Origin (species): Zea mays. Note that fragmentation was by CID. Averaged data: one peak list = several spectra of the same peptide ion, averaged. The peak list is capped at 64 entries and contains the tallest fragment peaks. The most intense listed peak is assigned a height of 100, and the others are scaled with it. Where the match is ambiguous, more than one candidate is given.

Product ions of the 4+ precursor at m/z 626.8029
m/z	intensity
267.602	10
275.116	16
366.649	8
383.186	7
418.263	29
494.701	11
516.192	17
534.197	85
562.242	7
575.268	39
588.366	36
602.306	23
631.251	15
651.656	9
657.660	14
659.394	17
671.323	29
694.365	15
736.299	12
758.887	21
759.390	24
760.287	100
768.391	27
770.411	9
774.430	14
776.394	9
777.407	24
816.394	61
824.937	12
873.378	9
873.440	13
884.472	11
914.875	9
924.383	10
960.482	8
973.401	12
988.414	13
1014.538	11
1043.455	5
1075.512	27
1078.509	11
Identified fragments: 418.263 y(4) | 588.366 y(6) +GL | 659.394 y(7) +A | 774.430 y(8) +D | 960.482 y(10) +GE | 1075.512 y(11) +N[+0.9840] | 602.306 y(12)^2 +K | 694.365 y(14)^2 +AL | 758.887 y(15)^2 +E | 816.394 y(16)^2 +D | 657.660 y(19)^3 +PEI | 275.116 b(2) +HH | 534.197 b(5) +SGD | 267.602 b(5)^2 | 631.251 b(6) +P | 760.287 b(7) +E | 873.378 b(8) +I | 988.414 b(9) +D | 494.701 b(9)^2 | 516.192 b(5)-18 | 914.875 b(17)-17^2 | 759.390 y(15)^2 M+1
Proposed peptide: HHSGDPEIDEALKN[+0.9840]GEDAGLSLAK (0.99)
Matched intensity: 68%